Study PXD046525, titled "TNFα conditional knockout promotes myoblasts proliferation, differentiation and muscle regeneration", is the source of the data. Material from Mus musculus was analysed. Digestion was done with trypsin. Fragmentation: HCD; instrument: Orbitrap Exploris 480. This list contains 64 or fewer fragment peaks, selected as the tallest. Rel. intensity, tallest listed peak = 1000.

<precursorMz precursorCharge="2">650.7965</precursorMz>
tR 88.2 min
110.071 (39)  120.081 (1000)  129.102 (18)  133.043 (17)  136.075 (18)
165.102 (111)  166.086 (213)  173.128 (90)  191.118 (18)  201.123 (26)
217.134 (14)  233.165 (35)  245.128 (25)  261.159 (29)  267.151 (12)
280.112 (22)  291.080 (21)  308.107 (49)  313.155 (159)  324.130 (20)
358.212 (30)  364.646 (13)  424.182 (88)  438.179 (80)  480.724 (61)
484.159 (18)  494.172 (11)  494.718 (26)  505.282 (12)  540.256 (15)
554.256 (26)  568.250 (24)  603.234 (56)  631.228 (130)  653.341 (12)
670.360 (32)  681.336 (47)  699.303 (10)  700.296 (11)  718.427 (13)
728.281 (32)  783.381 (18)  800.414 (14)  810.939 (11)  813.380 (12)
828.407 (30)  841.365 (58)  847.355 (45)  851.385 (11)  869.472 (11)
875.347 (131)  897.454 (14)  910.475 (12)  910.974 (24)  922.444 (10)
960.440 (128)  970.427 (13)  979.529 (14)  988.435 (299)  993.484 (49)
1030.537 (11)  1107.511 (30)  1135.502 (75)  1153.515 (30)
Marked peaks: 166.09 y1 | 313.16 y2 | 670.36 y5 | 922.44 y7 | 993.48 y8 | 1153.52 y9 | 308.11 b2 | 494.17 b4 | 631.23 b5 | 728.28 b6 | 364.65 b6++ | 875.35 b7 | 438.18 b7++ | 988.44 b8 | 494.72 b8++ | 1135.50 b9 | 568.25 b9++ | 970.43 b8-H2O | 280.11 a2 | 603.23 a5 | 847.36 a7 | 960.44 a8 | 1107.51 a9 | 217.13 int(PF-CO) | 233.17 int(FL-CO) | 245.13 int(PF) | 261.16 int(FL) | 324.13 int(ADH) | 358.21 int(PFL) | 484.16 int(C(cam)ADH) | 505.28 int(PFLF) | 110.07 immonium H | 120.08 immonium F | 133.04 immonium C(cam)
Best match: FC(cam)ADHPFLFF
Conf.: 0.99
Mass error: +2.9 ppm; Matched intensity: 78%; Backbone bonds with an ion: 9 of 9; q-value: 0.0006; Neutral mass: 1299.578 Da